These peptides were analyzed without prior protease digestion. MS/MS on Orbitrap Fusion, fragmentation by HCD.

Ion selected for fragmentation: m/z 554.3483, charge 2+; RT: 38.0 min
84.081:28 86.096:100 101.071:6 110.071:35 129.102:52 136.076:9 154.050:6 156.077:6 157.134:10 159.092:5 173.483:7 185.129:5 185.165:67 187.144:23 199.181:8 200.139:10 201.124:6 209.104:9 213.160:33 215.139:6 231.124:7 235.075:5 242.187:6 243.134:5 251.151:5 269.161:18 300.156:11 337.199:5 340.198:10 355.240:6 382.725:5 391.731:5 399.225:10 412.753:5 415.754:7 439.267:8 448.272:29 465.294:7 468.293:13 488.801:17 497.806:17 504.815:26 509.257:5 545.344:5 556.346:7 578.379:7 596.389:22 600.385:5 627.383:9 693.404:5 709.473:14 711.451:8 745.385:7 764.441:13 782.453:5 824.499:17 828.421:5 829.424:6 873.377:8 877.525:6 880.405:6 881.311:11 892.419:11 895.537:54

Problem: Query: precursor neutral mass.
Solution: 1106.682 Da, where the mass equals 2 times (m/z − 1.00728).

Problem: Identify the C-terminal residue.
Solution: Leucine or isoleucine (L/I)

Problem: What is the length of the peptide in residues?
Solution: A total of 10 residues.

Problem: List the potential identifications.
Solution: {"VLADIKKAHL": "near certain"}

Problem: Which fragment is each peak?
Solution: 86.096 = imm L/I, 185.165 = a2, 895.537 = y8, 110.071 = imm H, 213.160 = b2, 448.272 = y8^2, 84.081 = imm K-17, 504.815 = y9^2, 596.389 = y5, 269.161 = y2, 488.801 = b9^2, 824.499 = y7, 709.473 = y6, 468.293 = y4, 300.156 = internal LAD, 399.225 = b4, 200.139 = internal KA, 157.134 = internal LA-28, 340.198 = y3, 209.104 = internal AH, 439.267 = y8-18^2, 465.294 = internal KKAH, 877.525 = y8-18, 355.240 = y6^2, 242.187 = internal IK, 412.753 = y7^2, 251.151 = y2-18, 185.129 = internal LA, 545.344 = prec-18^2, 337.199 = internal KAH

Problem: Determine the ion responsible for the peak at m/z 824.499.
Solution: Ion: y7. m/z: 824.499. Corresponds to the last 7 residues (DIKKAHL), charge 1+.